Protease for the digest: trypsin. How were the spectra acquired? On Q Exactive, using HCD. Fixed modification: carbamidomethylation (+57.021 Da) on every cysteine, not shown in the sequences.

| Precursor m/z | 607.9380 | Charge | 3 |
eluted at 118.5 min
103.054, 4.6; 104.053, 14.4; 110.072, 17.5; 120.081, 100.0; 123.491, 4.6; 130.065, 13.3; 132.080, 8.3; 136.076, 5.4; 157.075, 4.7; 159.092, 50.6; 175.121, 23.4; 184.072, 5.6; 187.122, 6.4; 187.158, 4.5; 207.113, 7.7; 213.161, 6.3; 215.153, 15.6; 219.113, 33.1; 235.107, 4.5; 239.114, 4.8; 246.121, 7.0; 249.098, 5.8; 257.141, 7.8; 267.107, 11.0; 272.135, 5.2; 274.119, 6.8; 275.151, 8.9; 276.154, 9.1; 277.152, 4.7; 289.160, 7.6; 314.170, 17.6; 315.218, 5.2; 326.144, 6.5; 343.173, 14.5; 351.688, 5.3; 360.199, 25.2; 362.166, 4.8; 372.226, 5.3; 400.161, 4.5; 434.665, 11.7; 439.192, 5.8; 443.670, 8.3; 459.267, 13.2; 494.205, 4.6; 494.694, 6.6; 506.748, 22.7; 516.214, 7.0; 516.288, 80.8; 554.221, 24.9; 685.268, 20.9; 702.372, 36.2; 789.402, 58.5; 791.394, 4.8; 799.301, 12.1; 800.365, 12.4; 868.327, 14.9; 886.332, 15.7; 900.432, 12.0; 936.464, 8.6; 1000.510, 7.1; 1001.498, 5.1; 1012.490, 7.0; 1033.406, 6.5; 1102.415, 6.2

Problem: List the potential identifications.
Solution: HETADMNSFSWGVANR (prob. 99%)

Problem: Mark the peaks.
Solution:
104.053,imm(M)
110.072,imm(H)
120.081,imm(F)
159.092,imm(W)
175.121,y1+
207.113,int. SF-CO
235.107,int. SF
239.114,a2+
249.098,b2-H2O+
267.107,b2+
272.135,y2-NH3+
274.119,int. SW
289.160,y2+
343.173,y3-NH3+
351.688,y6++
360.199,y3+
400.161,b7++
434.665,b8-H2O++
439.192,b4+
443.670,b8++
459.267,y4+
516.288,y5+
554.221,b5+
685.268,b6+
702.372,y6+
789.402,y7+
799.301,b7+
868.327,b8-H2O+
886.332,b8+
936.464,y8+
1033.406,b9+
1102.415,b10-H2O+

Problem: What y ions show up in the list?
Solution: y1, y2, y3, y4, y5, y6, y7 and y8.

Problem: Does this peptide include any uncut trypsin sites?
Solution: No site was missed.

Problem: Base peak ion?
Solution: The ion observed at m/z 120.081 is imm(F). It represents the immonium ion of phenylalanine.

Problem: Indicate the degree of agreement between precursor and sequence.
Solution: Calculation gives m/z 607.9373, hence an error of +1.2 ppm.